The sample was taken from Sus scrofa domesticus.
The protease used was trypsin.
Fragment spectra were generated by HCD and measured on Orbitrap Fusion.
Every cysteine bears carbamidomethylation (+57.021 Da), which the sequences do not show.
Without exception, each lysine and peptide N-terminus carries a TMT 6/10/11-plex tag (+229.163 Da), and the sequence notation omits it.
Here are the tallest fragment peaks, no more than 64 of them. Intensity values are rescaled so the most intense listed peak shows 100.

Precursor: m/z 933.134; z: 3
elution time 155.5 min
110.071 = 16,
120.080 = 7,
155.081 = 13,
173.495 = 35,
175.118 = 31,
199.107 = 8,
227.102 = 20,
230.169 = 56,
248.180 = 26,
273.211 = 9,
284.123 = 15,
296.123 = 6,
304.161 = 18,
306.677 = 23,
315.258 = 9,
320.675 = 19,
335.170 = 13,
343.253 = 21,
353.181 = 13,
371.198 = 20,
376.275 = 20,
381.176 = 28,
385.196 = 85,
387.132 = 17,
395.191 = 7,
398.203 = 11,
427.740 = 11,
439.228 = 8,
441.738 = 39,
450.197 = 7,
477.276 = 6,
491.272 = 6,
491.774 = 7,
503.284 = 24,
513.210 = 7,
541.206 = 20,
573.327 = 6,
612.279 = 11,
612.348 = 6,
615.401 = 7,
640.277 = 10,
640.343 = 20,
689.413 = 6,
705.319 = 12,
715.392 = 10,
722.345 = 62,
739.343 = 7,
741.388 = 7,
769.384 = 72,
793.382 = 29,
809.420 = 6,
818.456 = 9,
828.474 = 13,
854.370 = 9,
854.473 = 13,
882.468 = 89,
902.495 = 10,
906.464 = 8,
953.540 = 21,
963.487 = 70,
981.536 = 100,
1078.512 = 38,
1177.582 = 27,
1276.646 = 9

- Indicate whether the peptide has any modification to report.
  None.

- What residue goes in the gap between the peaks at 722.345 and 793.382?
  The gap comes to 71.037. The residue that fits is alanine (A), residue mass 71.037.

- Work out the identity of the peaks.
  175.118 y1 | 439.228 y3 | 722.345 y6 | 793.382 y7 | 906.464 y8 | 963.487 y9 | 1078.512 y10 | 1177.582 y11 | 1276.646 y12 | 343.253 b1 | 503.284 b2 | 640.343 b3 | 320.675 b3^2 | 769.384 b4 | 385.196 b4^2 | 882.468 b5 | 441.738 b5^2 | 981.536 b6 | 491.272 b6^2 | 705.319 y6-17 | 315.258 a1 | 612.348 a3 | 741.388 a4 | 854.473 a5 | 953.540 a6 | 155.081 PG internal | 199.107 PE-28 internal | 227.102 PE internal | 284.123 GPE internal | 381.176 PGPE internal | 387.132 PEC internal | 541.206 PGPEC internal | 640.277 PGPECV internal | 110.071 H immonium | 230.169 cleaved tag | 491.774 b6^2 iso1

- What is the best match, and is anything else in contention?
  LCHELVPGPECVVDGLAPGETYR
Estimated confidence: secure, 99%
Competing matches: -

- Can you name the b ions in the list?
  b1, b2, b3, b4, b5 and b6.

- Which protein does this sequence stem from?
  Obscurin (OBSCN, A0A8W4FKS7), residues 5205 to 5227 (shared; other genes: 8).

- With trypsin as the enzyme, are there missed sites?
  No.